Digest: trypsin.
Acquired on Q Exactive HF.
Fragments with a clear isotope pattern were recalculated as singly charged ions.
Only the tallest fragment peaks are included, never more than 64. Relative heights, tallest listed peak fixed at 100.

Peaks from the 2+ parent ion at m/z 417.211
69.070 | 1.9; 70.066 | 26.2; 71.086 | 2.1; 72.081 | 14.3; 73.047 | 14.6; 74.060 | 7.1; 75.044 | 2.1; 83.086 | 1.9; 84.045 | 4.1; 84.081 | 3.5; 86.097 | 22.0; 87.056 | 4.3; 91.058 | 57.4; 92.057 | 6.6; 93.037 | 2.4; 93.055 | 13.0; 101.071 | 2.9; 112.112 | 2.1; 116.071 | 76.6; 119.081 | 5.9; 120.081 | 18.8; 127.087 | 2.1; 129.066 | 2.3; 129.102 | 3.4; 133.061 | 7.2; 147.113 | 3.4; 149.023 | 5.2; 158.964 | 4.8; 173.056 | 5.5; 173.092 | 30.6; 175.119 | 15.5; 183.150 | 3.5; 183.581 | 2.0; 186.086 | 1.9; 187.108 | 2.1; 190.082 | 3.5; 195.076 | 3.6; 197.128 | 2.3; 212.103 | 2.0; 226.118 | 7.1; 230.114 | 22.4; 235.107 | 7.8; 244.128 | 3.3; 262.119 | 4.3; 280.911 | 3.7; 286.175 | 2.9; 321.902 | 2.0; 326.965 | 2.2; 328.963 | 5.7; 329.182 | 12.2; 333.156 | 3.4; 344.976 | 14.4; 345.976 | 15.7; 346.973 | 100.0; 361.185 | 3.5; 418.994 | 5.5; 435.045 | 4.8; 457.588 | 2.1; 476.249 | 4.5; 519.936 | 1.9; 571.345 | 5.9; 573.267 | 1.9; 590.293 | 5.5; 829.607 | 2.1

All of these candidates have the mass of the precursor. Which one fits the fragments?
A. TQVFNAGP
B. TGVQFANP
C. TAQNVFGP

TQVFNAGP (A).

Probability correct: 99%
Ion assignments: [(70.07, "imm. P"), (72.08, "imm. V"), (74.06, "a1"), (84.05, "imm. Q-NH3"), (87.06, "imm. N"), (101.07, "imm. Q"), (116.07, "y1"), (120.08, "imm. F"), (173.09, "y2"), (212.10, "b2-H2O"), (226.12, "y3-H2O"), (230.11, "b2"), (244.13, "y3"), (329.18, "b3"), (333.16, "int FNA"), (361.19, "int VFN"), (476.25, "b4"), (573.27, "b5-NH3"), (590.29, "b5")]